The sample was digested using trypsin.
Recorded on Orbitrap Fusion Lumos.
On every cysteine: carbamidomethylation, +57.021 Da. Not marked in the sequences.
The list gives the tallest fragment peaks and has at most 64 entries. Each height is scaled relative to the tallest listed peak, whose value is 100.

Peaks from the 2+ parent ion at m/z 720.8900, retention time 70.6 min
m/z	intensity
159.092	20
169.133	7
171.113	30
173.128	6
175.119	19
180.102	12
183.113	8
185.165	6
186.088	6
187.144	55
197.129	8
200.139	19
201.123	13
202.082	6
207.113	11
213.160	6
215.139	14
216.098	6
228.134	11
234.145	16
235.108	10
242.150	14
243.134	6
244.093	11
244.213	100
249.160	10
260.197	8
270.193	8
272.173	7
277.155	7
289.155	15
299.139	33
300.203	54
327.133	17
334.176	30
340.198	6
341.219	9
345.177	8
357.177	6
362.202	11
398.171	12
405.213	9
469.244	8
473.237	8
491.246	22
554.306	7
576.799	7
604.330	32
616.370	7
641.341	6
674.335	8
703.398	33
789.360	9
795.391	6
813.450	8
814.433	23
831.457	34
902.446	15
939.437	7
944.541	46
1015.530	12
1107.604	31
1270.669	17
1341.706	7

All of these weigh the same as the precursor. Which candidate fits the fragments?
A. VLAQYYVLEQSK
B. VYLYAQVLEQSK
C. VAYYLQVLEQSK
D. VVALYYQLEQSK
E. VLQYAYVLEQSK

C, which is VAYYLQVLEQSK. b and y ions that find a matching peak: 7 for A, 7 for B, 13 for C, 5 for D and 9 for E.

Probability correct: 0.99
Fragment annotation: b2+ (171.113); y2+ (234.145); b3+ (334.176); int. LQV (341.219); y3-NH3+ (345.177); y3+ (362.202); int. AYY (398.171); int. YLQ (405.213); y4-H2O+ (473.237); y4+ (491.246); y9++ (554.306); y5+ (604.330); y6+ (703.398); y7-H2O+ (813.450); y7-NH3+ (814.433); y7+ (831.457); y8+ (944.541); y9+ (1107.604); y10+ (1270.669); y11+ (1341.706)